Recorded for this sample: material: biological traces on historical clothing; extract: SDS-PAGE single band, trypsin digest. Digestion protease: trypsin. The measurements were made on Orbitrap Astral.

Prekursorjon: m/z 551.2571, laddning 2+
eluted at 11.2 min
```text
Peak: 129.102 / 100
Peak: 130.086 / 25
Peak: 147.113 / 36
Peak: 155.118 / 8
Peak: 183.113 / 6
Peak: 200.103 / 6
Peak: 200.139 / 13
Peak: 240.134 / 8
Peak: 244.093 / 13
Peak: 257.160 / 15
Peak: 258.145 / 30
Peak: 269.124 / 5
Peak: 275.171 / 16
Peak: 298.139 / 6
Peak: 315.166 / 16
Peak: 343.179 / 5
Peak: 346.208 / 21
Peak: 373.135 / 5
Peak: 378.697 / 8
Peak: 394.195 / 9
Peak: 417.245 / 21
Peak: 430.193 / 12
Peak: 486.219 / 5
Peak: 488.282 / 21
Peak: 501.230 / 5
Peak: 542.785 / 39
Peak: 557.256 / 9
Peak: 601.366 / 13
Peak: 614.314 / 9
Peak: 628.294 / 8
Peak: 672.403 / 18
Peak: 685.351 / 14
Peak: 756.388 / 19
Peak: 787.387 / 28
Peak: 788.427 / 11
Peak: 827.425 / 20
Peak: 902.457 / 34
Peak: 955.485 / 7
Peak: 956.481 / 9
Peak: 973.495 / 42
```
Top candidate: ADGAPAEVDEK (high, 90%)
Mods: none | Precursor mass error: +1.0 ppm | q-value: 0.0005 | Observed mass: 1100.500 Da | Stretches of unproven order: A1-G3, P5-E10
Ion assignments: [(129.102, "y1-H2O"), (147.113, "y1"), (258.145, "y2-H2O"), (787.387, "y7"), (130.086, "y1-NH3"), (244.093, "b3"), (394.195, "y7++"), (240.134, "internal APA"), (298.139, "internal PAE")]
Further peaks fit a co-eluting peptide: KADDALAAAQK, 2+, precursor 551.30. Ions: b2 200.139, y2 275.171, b3 315.166, y3 346.208, y4 417.245, b4 430.193, y5 488.282, b5 501.230, y6 601.366, b6 614.314, y7 672.403, b7 685.351, b8 756.388, b9 827.425, y9 902.457, b10 955.485, y10 973.495